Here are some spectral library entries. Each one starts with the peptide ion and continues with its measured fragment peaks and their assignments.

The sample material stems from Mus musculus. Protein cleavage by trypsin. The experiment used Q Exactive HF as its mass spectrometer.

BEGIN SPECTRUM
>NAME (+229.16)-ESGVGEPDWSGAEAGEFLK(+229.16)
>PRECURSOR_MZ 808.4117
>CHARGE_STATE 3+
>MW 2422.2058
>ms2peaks
pk 120.08 20 imm. F
pk 132.08 8
pk 136.08 10
pk 155.08 5
pk 159.09 55 imm. W
pk 173.15 5
pk 175.12 8
pk 185.09 7 internal PD-CO
pk 186.15 5
pk 187.07 12 internal GE
pk 187.14 8
pk 188.16 5
pk 198.09 6 internal SGA-H2O
pk 201.09 5 internal AE
pk 213.09 28 internal PD
pk 216.10 6 internal SGA
pk 230.17 85 intact tag
pk 244.09 5
pk 248.18 26
pk 258.11 8 internal GAE
pk 266.15 6
pk 274.12 5 internal WS
pk 327.13 5
pk 331.22 5 a1+
pk 344.21 7
pk 345.20 17
pk 359.21 13 b1+
pk 371.17 6
pk 376.28 100 y1+
pk 390.21 8
pk 399.17 11 internal PDW
pk 443.28 5
pk 446.25 9 b2+
pk 469.23 7
pk 473.33 9
pk 477.28 5
pk 489.36 48 y2+
pk 503.27 24 b3+
pk 520.29 17
pk 572.32 11
pk 574.34 16 a4+
pk 602.33 32 b4+
pk 602.44 8
pk 636.43 34 y3+
pk 659.36 31 b5+
pk 700.38 8
pk 760.40 26 a6+
pk 764.44 7
pk 765.47 8 y4+
pk 767.34 36
pk 788.40 90 b6+
pk 822.42 13
pk 822.49 31 y5+
pk 893.53 11 y6+
pk 937.45 28
pk 951.46 10
pk 982.47 6 b8-H2O+
pk 999.49 8
pk 1000.48 51 b8+
pk 1068.49 7
pk 1107.55 8
pk 1126.52 6
pk 1237.66 5 y10+
pk 1267.58 6
END SPECTRUM
Match confidence: very high

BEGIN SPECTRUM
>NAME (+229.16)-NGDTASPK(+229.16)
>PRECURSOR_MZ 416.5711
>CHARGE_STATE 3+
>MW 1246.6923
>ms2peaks
pk 141.10 4
pk 157.10 5
pk 158.09 14
pk 159.08 6
pk 167.08 4
pk 173.09 4
pk 173.15 10
pk 175.12 33
pk 176.16 5
pk 184.10 6
pk 185.13 4
pk 186.15 7
pk 188.09 7
pk 188.16 7
pk 201.12 7
pk 212.61 7
pk 212.61 4
pk 215.11 6
pk 216.08 14
pk 230.17 100 intact tag
pk 232.14 39
pk 237.17 27 y2++
pk 246.16 7
pk 247.20 6
pk 248.18 6
pk 273.21 5
pk 280.22 6
pk 301.21 5
pk 304.16 7
pk 313.24 4
pk 315.26 5
pk 317.20 4
pk 318.15 75
pk 343.25 7
pk 344.21 9 b1+
pk 352.76 8
pk 358.26 4 y1-H2O+
pk 376.28 90 y1+
pk 401.23 12 b2+
pk 414.29 7
pk 418.26 4
pk 430.25 4
pk 444.28 5
pk 473.33 50 y2+
pk 475.34 5
pk 477.32 10
pk 485.33 4
pk 515.26 4
pk 516.26 72 b3+
pk 560.36 7 y3+
pk 573.28 9
pk 574.38 6
pk 589.31 10 a4+
pk 599.30 21 b4-H2O+
pk 600.35 10
pk 603.40 4
pk 603.44 4
pk 617.31 35 b4+
pk 660.35 8 a5+
pk 674.48 6
pk 675.48 12
pk 676.37 4
pk 677.48 8
pk 688.35 8 b5+
END SPECTRUM
Match confidence: very high

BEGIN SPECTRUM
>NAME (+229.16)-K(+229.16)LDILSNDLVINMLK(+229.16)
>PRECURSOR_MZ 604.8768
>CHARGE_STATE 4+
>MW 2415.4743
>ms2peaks
pk 120.08 1
pk 136.08 2
pk 169.13 6
pk 170.09 3
pk 176.16 3
pk 183.11 2
pk 183.15 1
pk 185.16 2 internal LV-CO
pk 197.13 4
pk 202.08 1 internal SN
pk 213.16 1 internal LV
pk 228.13 7 internal IN
pk 230.08 1 internal ND
pk 230.17 17 intact tag
pk 248.18 3
pk 266.15 2
pk 304.03 2
pk 317.11 3 internal SND
pk 330.27 1
pk 335.21 1
pk 350.76 1 b2++
pk 359.25 1 y1-NH3+
pk 376.28 40 y1+
pk 407.77 3
pk 408.27 50 b3++
pk 451.32 1
pk 464.82 16 b4++
pk 489.36 30 y2+
pk 507.36 4
pk 515.30 3
pk 521.36 17 b5++
pk 555.87 5 b6-H2O++
pk 564.87 10 b6++
pk 587.43 2 b1+
pk 612.89 3 b7-H2O++
pk 620.40 10 y3+
pk 621.90 9 b7++
pk 643.42 1
pk 643.92 4
pk 658.41 1
pk 670.40 3 b8-H2O++
pk 670.89 7 b8-NH3++
pk 678.91 7
pk 679.41 100 b8++
pk 680.38 1
pk 683.39 1
pk 684.40 5
pk 701.40 2
pk 702.40 4
pk 711.60 2
pk 717.42 4 y4-NH3+
pk 721.95 4
pk 734.44 12 y4+
pk 735.95 14 b9++
pk 745.41 1
pk 785.99 1
pk 815.54 7 b3+
pk 831.50 1
pk 847.53 4 y5+
pk 912.54 1
pk 928.62 4 b4+
pk 1200.68 4
pk 1203.69 1
pk 1357.81 1 b8+
END SPECTRUM
Match confidence: very high